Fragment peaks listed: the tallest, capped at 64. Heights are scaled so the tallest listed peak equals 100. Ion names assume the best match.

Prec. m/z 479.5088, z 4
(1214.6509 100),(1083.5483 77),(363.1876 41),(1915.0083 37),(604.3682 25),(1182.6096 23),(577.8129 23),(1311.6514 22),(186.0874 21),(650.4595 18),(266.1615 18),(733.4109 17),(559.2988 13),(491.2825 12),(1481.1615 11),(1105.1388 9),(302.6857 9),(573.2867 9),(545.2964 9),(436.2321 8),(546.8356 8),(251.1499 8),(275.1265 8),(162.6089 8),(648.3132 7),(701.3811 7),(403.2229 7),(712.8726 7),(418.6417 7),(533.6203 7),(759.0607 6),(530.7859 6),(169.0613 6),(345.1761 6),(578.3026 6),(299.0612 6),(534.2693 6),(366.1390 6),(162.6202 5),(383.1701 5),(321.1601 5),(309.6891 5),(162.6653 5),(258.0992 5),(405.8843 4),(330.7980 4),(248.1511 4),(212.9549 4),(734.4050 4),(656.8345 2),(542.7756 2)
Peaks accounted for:
ion	m/z
b_2-NH3	169.0613
b_2	186.0874
int(IH)	251.1499
int(HK)	266.1615
int(HH)	275.1265
y_5++	302.6857
y_3-H2O	345.1761
y_3	363.1876
int(PGGGN)	383.1701
int(HHK)	403.2229
b_4	436.2321
y_4	491.2825
y_10++	530.7859
a_5	545.2964
y_11++	559.2988
b_5	573.2867
y_5	604.3682
b_6	701.3811
b_14++	712.8726
y_6	733.4109
b_11	1083.5483
b_12	1182.6096
y_12	1214.6509
b_13	1311.6514
precursor	1915.0083
Candidate peptides:
1) ANIHHKPGGGNVEIKSEK (0.99)
Mods: none | Chemical formula: C82H135N27O26 | Error: -0.6 ppm | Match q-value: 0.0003 | Source protein: Microtubule-associated protein tau-like isoform X1 (LOC113048151, A0A6P6K088) | Location: 599-616

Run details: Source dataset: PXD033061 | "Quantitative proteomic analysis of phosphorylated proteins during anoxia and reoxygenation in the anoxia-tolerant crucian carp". Species sampled: Carassius carassius. The peptides come from proteins digested with trypsin. What were the spectra measured on? Q Exactive.